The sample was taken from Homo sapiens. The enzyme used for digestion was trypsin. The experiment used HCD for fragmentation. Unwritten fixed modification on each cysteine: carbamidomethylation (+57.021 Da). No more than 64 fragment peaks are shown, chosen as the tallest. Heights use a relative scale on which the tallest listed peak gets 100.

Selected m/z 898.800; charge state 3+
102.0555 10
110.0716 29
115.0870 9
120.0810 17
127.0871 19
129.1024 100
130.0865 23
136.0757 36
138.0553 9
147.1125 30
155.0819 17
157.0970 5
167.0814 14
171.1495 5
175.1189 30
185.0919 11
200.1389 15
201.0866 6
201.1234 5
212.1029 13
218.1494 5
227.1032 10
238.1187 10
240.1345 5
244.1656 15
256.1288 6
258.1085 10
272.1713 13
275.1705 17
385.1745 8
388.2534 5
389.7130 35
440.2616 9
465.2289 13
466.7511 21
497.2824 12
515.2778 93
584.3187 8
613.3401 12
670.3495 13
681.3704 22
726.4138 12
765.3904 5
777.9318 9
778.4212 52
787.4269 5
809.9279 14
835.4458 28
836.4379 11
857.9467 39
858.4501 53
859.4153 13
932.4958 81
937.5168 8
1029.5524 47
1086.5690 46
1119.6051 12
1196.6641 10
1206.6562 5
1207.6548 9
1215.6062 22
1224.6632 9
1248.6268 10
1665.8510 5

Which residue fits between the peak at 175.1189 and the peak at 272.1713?
Gap: 97.0524 | Match: proline (P) | Residue mass: 97.0528

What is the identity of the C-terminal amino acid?
Arginine (R).

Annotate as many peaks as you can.
175.1189 (y1), 272.1713 (y2), 440.2616 (y4), 497.2824 (y5), 584.3187 (y6), 681.3704 (y7), 778.4212 (y8), 389.7130 (y8(2+)), 835.4458 (y9), 932.4958 (y10), 466.7511 (y10(2+)), 1029.5524 (y11), 515.2778 (y11(2+)), 1086.5690 (y12), 1215.6062 (y13), 200.1389 (b2), 613.3401 (b6), 937.5168 (b9), 1224.6632 (b12), 1665.8510 (b17), 127.0871 (b3-H2O(2+)), 1206.6562 (b12-H2O), 1207.6548 (b12-NH3), 155.0819 (int. GP), 157.0970 (int. SP-CO), 167.0814 (int. SP-H2O), 185.0919 (int. SP), 201.0866 (int. AE), 201.1234 (int. LS), 212.1029 (int. PN), 238.1187 (int. PSA-H2O), 256.1288 (int. PSA), 258.1085 (int. AAD), 385.1745 (int. PSAE), 102.0555 (immonium E)

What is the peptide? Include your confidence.
1. AKAADRLPNLSSPSAEGPPGPPSGPAPR (0.99)

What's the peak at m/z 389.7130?
That peak, m/z 389.7130, is y8(2+): the last 8 residues (PPSGPAPR), charge 2+.

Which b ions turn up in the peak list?
b2, b6, b9, b12 and b17.